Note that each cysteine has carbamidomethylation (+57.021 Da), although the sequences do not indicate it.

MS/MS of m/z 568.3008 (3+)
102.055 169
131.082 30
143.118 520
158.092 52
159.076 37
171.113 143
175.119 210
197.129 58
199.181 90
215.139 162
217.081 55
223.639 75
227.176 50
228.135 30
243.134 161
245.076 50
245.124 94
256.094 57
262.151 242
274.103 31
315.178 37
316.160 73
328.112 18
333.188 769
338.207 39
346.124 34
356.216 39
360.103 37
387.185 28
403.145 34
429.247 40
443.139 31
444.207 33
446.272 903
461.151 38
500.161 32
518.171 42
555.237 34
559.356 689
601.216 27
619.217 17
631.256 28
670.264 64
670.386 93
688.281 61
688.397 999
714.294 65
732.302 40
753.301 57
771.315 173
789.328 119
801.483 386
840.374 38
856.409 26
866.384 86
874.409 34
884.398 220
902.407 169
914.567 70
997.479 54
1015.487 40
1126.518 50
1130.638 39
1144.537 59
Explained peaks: 175.119 (y1) | 262.151 (y2) | 333.188 (y3) | 446.272 (y4) | 223.639 (y4^2) | 559.356 (y5) | 688.397 (y6) | 801.483 (y7) | 914.567 (y8) | 1130.638 (y10) | 171.113 (b2) | 228.135 (b3) | 444.207 (b5) | 688.281 (b7) | 789.328 (b8) | 902.407 (b9) | 1015.487 (b10) | 1144.537 (b11) | 158.092 (y1-NH3) | 245.124 (y2-NH3) | 315.178 (y3-H2O) | 316.160 (y3-NH3) | 429.247 (y4-NH3) | 670.386 (y6-H2O) | 555.237 (b6-H2O) | 670.264 (b7-H2O) | 771.315 (b8-H2O) | 884.398 (b9-H2O) | 997.479 (b10-H2O) | 1126.518 (b11-H2O) | 143.118 (a2) | 874.409 (a9) | 131.082 (internal-GT-CO) | 159.076 (internal-GT) | 197.129 (internal-TL-H2O) | 199.181 (internal-LI-CO) | 215.139 (internal-TL) | 217.081 (internal-TD) | 227.176 (internal-LI) | 243.134 (internal-IE) | 245.076 (internal-DE) | 256.094 (internal-GTD-H2O) | 274.103 (internal-GTD) | 328.112 (internal-TDE-H2O) | 338.207 (internal-LIE-H2O) | 346.124 (internal-TDE) | 356.216 (internal-LIE) | 360.103 (internal-DED) | 387.185 (internal-LGTD) | 403.145 (internal-GTDE) | 461.151 (internal-TDED) | 102.055 (imm E)
Matches:
1. GLGTDEDTLIEILASR [99%]
Chemical formula: C72H123N19O28 | Explained intensity: 94% | Backbone bonds with an ion: 13 of 15 | Observed mass: 1701.881 Da

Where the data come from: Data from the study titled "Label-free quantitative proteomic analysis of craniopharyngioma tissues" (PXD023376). Organism of origin: Homo sapiens. Conditions of this sample: material: tumor tissue; clinical group: papillary craniopharyngioma. Protease used: trypsin. Which instrument and fragmentation? Q Exactive Plus and HCD.